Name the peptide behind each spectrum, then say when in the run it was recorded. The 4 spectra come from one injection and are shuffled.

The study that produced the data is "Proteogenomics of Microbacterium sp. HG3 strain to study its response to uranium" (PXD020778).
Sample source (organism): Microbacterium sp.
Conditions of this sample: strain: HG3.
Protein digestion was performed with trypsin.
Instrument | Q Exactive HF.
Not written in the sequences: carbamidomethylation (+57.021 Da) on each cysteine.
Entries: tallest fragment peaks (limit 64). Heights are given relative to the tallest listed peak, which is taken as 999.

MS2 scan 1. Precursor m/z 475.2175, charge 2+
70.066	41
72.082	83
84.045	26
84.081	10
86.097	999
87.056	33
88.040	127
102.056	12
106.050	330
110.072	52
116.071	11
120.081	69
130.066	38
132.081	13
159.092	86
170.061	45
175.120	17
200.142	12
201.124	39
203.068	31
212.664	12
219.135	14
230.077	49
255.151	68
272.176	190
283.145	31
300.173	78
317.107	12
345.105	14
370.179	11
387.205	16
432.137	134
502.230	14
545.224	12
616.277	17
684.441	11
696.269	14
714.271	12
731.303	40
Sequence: WLSDNDLS
Certainty: 99%
Fragment annotation:
imm(L/I) 86.097
imm(N) 87.056
y1-H2O 88.040
y1 106.050
imm(W) 159.092
y2-H2O 201.124
SD internal 203.068
y2 219.135
DN internal 230.077
a2 272.176
b2 300.173
DND internal 345.105
b3 387.205
SDND internal 432.137
b4 502.230
y5-H2O 545.224
b5 616.277
b6-NH3 714.271
b6 731.303
RT: 67.1 min

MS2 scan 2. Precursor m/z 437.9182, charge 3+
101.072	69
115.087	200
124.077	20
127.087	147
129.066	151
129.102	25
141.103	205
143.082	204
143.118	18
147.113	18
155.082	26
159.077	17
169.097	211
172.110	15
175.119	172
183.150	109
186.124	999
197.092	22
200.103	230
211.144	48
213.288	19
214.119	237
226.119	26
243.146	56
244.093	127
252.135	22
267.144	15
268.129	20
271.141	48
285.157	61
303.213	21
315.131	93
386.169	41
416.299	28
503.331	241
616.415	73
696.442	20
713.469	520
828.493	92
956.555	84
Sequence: NVAAGADPISLKR
Certainty: 99%
Fragment annotation:
AG-CO internal 101.072
AA-CO internal 115.087
AG internal 129.066
AA internal 143.082
y1 175.119
PI-CO internal 183.150
a2 186.124
b2-NH3 197.092
AAG internal 200.103
PI internal 211.144
b2 214.119
GAD internal 244.093
b3-H2O 267.144
b3-NH3 268.129
AAGA internal 271.141
b3 285.157
y2 303.213
AGAD internal 315.131
y3 416.299
y4 503.331
y5 616.415
y6-NH3 696.442
y6 713.469
y7 828.493
y9 956.555
RT: 28.5 min

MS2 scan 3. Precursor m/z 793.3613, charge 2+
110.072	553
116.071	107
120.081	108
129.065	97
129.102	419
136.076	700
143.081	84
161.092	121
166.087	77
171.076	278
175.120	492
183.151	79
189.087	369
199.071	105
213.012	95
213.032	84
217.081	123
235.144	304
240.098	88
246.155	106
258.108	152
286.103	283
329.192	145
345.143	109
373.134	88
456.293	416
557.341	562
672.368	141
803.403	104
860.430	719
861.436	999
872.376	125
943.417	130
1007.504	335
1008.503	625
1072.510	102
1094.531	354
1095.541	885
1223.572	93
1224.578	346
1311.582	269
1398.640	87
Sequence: TSSSESFGMDTPLAR
Certainty: 99%
Fragment annotation:
imm(F) 120.081
a2 161.092
b2-H2O 171.076
y1 175.120
b2 189.087
y2 246.155
b3-H2O 258.108
b4-H2O 345.143
y4 456.293
y5 557.341
y6 672.368
y7 803.403
y8 860.430
y9 1007.504
y10 1094.531
y11 1223.572
RT: 56.3 min

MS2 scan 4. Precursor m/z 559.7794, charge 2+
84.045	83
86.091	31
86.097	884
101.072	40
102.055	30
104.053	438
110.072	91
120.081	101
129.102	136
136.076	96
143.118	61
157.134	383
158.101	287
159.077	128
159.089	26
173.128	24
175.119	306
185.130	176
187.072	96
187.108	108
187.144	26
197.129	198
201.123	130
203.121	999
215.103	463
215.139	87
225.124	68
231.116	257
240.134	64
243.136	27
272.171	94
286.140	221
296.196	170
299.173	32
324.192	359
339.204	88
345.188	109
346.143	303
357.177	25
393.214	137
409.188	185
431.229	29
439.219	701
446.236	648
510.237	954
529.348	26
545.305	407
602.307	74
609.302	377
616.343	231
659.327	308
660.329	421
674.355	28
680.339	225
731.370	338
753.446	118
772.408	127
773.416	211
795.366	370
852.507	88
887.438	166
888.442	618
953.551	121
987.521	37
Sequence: (pyro)-QLVDAVTSM(ox)R
Certainty: 99%
Fragment annotation:
a1 84.045
imm(L/I) 86.097
imm(Q) 101.072
imm(M) 104.053
y1 175.119
a2 197.129
b2 225.124
VDA internal 286.140
a3 296.196
b3 324.192
y3-CH4SO 345.188
y3 409.188
b4 439.219
y4-CH4SO 446.236
y4 510.237
y5-CH4SO 545.305
y5 609.302
y6-CH4SO 616.343
y6 680.339
y7-CH4SO 731.370
y7 795.366
Apparently also in the isolation window: MVDIGGPWSR, charge 2, m/z 559.28; its peaks: b2 231.116, b3 346.143, y5 602.307, y6 659.327, y7 772.408, y8 887.438
RT: 64.5 min